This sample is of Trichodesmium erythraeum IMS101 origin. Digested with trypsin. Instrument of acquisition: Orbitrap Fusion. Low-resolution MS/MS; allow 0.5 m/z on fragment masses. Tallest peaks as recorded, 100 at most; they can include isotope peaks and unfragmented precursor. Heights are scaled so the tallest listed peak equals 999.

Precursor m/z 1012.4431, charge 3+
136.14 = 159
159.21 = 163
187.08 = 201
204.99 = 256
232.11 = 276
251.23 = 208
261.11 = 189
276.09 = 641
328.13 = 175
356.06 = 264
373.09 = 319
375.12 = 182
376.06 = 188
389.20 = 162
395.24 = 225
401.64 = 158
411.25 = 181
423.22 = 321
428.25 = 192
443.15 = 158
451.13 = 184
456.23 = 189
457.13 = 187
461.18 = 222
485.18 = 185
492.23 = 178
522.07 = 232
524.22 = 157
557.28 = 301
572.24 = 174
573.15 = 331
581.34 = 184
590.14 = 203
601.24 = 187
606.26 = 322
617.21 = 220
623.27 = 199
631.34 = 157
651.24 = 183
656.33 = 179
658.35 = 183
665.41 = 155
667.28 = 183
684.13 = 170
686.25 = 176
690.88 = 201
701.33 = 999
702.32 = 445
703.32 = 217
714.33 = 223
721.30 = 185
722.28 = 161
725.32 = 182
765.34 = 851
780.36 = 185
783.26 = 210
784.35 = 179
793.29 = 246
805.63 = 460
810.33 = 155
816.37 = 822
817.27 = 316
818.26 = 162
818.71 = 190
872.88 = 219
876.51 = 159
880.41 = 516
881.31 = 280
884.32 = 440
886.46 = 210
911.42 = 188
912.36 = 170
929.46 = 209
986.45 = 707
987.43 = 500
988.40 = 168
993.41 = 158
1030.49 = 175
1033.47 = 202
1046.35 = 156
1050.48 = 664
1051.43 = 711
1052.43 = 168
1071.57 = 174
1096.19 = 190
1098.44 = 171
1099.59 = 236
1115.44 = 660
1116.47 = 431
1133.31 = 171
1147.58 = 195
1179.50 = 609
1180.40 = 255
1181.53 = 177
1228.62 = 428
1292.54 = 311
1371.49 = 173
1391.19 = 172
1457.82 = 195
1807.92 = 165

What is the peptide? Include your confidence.
GFAFVEMESEDEETAAIEGLDGSELM(ox)GR
Probability correct: 0.99
Lower-ranked matches: none close

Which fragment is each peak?
232.11 y2
492.23 y4
765.34 y7
880.41 y8
993.41 y9
1050.48 y10
1179.50 y11
1292.54 y12
204.99 b2
276.09 b3
423.22 b4
651.24 b6
911.42 b8
1371.49 b12
1033.47 y10-NH3
187.08 b2-H2O
623.27 a6
881.31 y8 iso1
1180.40 y11 iso1